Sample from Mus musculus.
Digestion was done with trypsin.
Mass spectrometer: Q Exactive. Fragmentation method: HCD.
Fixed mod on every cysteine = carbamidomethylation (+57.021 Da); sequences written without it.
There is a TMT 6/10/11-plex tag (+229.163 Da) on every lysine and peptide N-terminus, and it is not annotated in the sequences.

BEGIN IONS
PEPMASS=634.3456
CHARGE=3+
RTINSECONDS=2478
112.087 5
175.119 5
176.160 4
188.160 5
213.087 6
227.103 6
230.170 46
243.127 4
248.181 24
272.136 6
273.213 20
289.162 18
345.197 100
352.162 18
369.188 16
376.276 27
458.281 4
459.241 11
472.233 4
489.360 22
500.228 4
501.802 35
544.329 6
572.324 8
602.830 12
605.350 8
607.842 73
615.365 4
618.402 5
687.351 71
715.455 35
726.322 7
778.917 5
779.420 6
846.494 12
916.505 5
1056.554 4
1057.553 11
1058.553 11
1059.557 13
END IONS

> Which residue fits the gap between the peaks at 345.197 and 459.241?
Observed 114.044, residue mass 114.043, matched to asparagine (N).

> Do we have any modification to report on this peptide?
Yes, deamidation on N1.

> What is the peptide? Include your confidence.
- N(+0.98)NLDPDRMPEIK 0.98

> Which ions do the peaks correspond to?
345.197 b1 | 607.842 y8++ | 687.351 b4 | 230.170 whole tag | 501.802 y6++ | 715.455 y4 | 376.276 y1 | 489.360 y2 | 369.188 internal-PDR | 846.494 y5 | 459.241 b2 | 572.324 b3 | 726.322 internal-PDRMPE | 779.420 y11++ M+1 | 544.329 a3 | 227.103 internal-PE | 272.136 internal-DR | 213.087 internal-DP | 618.402 y3 | 778.917 y11++ | 112.087 immonium R-NH3 | 500.228 internal-PDRM